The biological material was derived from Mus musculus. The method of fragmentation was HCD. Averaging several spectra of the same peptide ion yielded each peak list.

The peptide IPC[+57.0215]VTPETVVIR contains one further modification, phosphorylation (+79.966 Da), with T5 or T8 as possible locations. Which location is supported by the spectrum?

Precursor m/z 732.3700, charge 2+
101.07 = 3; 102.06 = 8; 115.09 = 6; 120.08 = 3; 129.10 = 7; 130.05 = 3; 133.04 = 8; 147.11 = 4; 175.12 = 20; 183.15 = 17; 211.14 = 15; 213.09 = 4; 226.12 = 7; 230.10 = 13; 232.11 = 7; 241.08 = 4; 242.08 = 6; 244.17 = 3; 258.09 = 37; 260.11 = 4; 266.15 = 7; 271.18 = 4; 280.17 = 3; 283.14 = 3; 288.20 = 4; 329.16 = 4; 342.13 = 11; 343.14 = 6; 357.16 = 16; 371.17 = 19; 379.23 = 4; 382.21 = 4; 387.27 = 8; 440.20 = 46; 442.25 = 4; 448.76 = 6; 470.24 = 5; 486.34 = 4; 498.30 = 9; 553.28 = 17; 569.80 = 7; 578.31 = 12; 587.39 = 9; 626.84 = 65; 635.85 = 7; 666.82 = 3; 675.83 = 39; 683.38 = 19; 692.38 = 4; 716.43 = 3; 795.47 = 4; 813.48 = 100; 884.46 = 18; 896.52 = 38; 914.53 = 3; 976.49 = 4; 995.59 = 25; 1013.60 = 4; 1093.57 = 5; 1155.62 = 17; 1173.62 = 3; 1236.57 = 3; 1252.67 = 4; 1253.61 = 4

Modification at T5 explains y_5 at 587.39, y_6 at 716.43 and y_7 at 813.48; modification at T8 does not. Site: T5. Peptide: IPC[+57.0215]VT[+79.9663]PETVVIR.

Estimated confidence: very high
Fragment matches: imm. E at 102.06 | imm. C(cam) at 133.04 | y_1 at 175.12 | a_2 at 183.15 | b_2 at 211.14 | int. PC[+57.0215]-CO at 230.10 | int. C[+57.0215]V-CO at 232.11 | int. PC[+57.0215] at 258.09 | int. C[+57.0215]V at 260.11 | y_2-NH3 at 271.18 | y_2 at 288.20 | int. PC[+57.0215]V at 357.16 | b_3 at 371.17 | y_3 at 387.27 | a_4 at 442.25 | y_8-H3PO4++ at 448.76 | b_4 at 470.24 | y_4 at 486.34 | y_9-H3PO4++ at 498.30 | b_5-H3PO4 at 553.28 | y_10-H3PO4++ at 578.31 | y_5 at 587.39 | y_11-H3PO4++ at 626.84 | y_11-H2O++ at 666.82 | y_11++ at 675.83 | parent-H3PO4++ at 683.38 | y_6 at 716.43 | y_7-H2O at 795.47 | y_7 at 813.48 | y_8-H3PO4 at 896.52 | y_8-H2O at 976.49 | y_9-H3PO4 at 995.59 | y_9 at 1093.57 | y_10-H3PO4 at 1155.62 | y_10-NH3 at 1236.57 | y_11-H3PO4 at 1252.67